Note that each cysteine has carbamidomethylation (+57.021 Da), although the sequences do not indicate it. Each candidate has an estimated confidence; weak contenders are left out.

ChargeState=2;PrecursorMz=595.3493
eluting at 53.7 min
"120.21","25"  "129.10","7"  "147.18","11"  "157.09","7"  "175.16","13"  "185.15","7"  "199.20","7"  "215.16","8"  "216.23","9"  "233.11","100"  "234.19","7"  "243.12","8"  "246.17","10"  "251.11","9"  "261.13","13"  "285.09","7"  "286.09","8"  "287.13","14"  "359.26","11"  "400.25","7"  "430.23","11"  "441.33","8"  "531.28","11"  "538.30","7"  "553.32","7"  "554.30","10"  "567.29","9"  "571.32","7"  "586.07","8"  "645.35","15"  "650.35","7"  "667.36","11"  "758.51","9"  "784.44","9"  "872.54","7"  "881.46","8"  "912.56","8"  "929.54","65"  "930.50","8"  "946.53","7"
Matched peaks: 147.18: y(1) +K | 246.17: y(2) +V | 359.26: y(3) +L | 430.23: y(4) +A | 531.28: y(5) +T | 645.35: y(6) +N | 758.51: y(7) +L | 872.54: y(8) +N | 929.54: y(9) +G | 261.13: b(2) +FI | 129.10: y(1)-H2O | 912.56: y(9)-NH3 | 243.12: b(2)-H2O | 233.11: a(2) | 930.50: y(9) 13C
Suggested sequence: FIGNLNTALVK
Confidence: 0.85
Also possible: FIGNLNTAIVK, 0.10
I/L variants: identical fragment masses.
PTMs: none | Formula: C55H92N14O15 | Calculated mass: 1188.6867 Da | Error: -2.2 ppm | Intensity explained: 57% | Cleavages seen: 9 of 10 | Precursor neutral mass: 1188.684 Da

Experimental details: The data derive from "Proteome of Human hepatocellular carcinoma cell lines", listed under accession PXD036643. This sample is of Homo sapiens origin. Conditions of this sample: run type: fraction series; strain: HCCLM3; material: cultured cells; health: hepatocellular carcinoma; medium: DMEM with 10% fetal bovine serum; extract: whole-cell lysate tryptic peptides, high-pH reversed-phase fractionated; fraction: 1. Proteins were proteolysed with trypsin. The peptide ions were fragmented by HCD; the mass spectrometer was Q Exactive HF. Low-resolution MS/MS; allow 0.5 m/z on fragment masses.